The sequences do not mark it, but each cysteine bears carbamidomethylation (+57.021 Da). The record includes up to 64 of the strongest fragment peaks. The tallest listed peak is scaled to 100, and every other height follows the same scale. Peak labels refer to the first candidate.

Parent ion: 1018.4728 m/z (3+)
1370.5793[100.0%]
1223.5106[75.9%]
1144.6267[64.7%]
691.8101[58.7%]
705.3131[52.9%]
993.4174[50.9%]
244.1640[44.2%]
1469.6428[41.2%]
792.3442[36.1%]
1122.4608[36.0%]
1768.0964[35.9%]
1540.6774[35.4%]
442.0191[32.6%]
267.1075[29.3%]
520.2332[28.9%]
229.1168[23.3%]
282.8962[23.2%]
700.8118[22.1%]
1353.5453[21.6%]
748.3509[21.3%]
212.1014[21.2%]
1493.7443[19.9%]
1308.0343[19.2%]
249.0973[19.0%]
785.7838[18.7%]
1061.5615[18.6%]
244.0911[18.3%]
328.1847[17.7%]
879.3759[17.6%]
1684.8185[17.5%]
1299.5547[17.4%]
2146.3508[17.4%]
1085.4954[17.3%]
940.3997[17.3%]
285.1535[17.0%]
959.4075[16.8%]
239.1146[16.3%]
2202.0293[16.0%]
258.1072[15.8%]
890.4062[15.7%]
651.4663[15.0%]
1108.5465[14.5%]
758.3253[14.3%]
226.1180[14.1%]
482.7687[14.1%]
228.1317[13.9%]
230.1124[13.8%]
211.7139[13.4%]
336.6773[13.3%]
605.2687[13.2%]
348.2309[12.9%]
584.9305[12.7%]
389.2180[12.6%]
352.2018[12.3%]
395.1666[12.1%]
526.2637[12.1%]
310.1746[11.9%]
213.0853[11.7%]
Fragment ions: 520.2332: y4, 705.3131: y6 +GQ, 792.3442: y7 +S, 879.3759: y8 +S, 993.4174: y9 +N, 1122.4608: y10 +E, 1223.5106: y11 +T, 1370.5793: y12 +F, 1469.6428: y13 +V, 1540.6774: y14 +A, 267.1075: b2 +EH, 700.8118: b13 2+, 1353.5453: y12-NH3, 249.0973: b2-H2O, 940.3997: b8-H2O, 691.8101: b13-H2O 2+, 748.3509: b14-H2O 2+, 239.1146: a2, 212.1014: internal QT-H2O, 230.1124: internal QT, 244.0911: internal EN, 605.2687: internal PFTMQ
Proposed peptide: EHPFTMQSVGGQTLAVFTENSSGQSEER
Chance of being right: 90%
Other candidates: -
Elemental formula: C128H197N37O48S
Monoisotopic mass: 3052.3832 Da
Error: +4.4 ppm
Bond coverage: 12 of 27
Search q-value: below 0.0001
Protein match: General transcription factor IIF subunit 2 (GTF2F2, A0A671Y1D5)
Position in protein: 80-107
Organism: Sparus aurata
Precursor neutral mass: 3052.397 Da
Order not shown by the fragments: E1-H2, P3-T13, G23-Q24, S25-R28

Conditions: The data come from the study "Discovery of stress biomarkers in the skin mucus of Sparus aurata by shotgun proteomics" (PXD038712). The sample under study is from Sparus aurata. Recorded for this sample: material: skin mucus; treatment: hypoxia. The protein sample was treated with trypsin for digestion. Spectra from Q Exactive.